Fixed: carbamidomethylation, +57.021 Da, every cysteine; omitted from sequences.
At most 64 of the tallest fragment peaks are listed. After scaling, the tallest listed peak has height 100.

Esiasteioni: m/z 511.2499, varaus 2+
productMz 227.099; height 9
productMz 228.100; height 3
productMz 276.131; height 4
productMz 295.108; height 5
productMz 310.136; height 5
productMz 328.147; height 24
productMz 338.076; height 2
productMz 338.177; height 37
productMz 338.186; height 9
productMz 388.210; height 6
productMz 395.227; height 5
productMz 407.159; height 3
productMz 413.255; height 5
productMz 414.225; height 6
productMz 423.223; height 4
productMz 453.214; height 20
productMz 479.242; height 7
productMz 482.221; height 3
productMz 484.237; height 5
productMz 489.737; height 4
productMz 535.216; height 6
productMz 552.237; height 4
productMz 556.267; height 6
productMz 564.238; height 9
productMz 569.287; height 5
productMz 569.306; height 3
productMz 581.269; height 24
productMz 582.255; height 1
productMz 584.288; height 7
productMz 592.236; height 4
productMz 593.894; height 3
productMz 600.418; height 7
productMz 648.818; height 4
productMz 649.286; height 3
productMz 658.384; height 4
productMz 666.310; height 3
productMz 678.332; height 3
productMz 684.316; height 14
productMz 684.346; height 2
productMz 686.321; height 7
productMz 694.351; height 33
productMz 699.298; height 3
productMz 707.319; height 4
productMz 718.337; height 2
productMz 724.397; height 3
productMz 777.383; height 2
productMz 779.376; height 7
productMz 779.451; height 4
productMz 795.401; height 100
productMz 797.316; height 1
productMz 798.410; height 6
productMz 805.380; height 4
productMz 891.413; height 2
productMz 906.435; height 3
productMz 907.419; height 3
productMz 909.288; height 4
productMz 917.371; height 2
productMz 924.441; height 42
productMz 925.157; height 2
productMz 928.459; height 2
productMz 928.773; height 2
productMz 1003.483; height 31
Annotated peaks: 338.19 is y2 | 453.21 is y3 | 581.27 is y4 | 694.35 is y5 | 795.40 is y6 | 924.44 is y7 | 227.10 is b2 | 328.15 is b3 | 569.29 is b5 | 684.32 is b6 | 564.24 is y4-17 | 777.38 is y6-18 | 906.44 is y7-18 | 907.42 is y7-17 | 310.14 is b3-18 | 423.22 is b4-18 | 666.31 is b6-18 | 407.16 is internal-QDY
Peptide matches:
  PETLQDYR (0.99)
Modified residues: none; Molecular formula: C44H68N12O16; Theoretical neutral mass: 1020.4876 Da; Mass error: -2.3 ppm; Backbone bonds with an ion: 6 of 7; Observed mass: 1020.485 Da; Residues whose order the peaks leave open: Y7-R8

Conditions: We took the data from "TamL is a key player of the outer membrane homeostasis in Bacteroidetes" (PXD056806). The sample was sourced from Flavobacterium johnsoniae. Conditions of this sample: medium: CYE medium. Digestion enzyme: trypsin. Recorded on timsTOF Pro.